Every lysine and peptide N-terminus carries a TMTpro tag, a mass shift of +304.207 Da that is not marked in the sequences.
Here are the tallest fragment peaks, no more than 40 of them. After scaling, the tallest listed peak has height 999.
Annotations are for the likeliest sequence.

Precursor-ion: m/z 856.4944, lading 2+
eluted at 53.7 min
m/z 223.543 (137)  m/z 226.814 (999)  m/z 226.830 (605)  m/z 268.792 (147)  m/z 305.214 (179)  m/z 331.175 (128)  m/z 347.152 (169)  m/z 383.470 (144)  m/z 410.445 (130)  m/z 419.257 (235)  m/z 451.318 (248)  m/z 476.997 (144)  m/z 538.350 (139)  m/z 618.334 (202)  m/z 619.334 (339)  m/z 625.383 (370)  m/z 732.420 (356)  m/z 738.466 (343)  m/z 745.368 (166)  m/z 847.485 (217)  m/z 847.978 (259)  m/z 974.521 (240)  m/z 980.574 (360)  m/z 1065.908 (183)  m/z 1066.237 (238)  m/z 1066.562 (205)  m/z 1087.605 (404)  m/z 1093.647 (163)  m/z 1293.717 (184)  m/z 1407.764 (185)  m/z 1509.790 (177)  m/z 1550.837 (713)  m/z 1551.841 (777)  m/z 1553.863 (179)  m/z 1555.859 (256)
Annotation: 451.318 y1 +K, 538.350 y2 +S, 625.383 y3 +S, 738.466 y4 +L, 980.574 y6 +NQ, 1093.647 y7 +I, 1293.717 y9 +AE, 419.257 b1 +N, 619.334 b3 +AE, 732.420 b4 +I, 974.521 b6 +NQ, 1087.605 b7 +L, 847.485 prec-18^2, 847.978 prec-17^2, 305.214 whole tag
Possible identities: {"NAEINQLSSK": "almost certain"}
Calculated mass: 1710.9761 Da | Precursor mass error: -1.1 ppm | Matched intensity: 41% | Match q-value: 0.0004 | Protein match: PLD phosphodiesterase domain-containing protein (Bd1257, Q6MNJ6) | Residues: 91-100 | Species: Bdellovibrio bacteriovorus | Neutral mass: 1710.974 Da | Order taken from the database: A2-E3, N5-Q6

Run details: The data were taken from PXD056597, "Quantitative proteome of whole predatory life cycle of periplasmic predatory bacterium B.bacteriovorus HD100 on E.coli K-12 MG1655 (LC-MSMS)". Sample from Bdellovibrio bacteriovorus HD100. The study measures the proteome of the predatory bacterium Bdellovibrio bacteriovorus HD100 across its whole predatory life cycle on Escherichia coli K-12 MG1655 prey, sampling from 15 min to 7 h after mixing, plus attack-phase predator and prey-only controls. Each biological replicate (five in total) was TMTpro 18-plex labelled with a pooled reference, then fractionated at high pH before LC-MS/MS. Sample conditions: strain: HD100 and K-12 MG1655; material: cell pellet; genotype: wild type; medium: Ca/HEPES buffer. Protease used: trypsin. What were the spectra measured on? Orbitrap Fusion Lumos.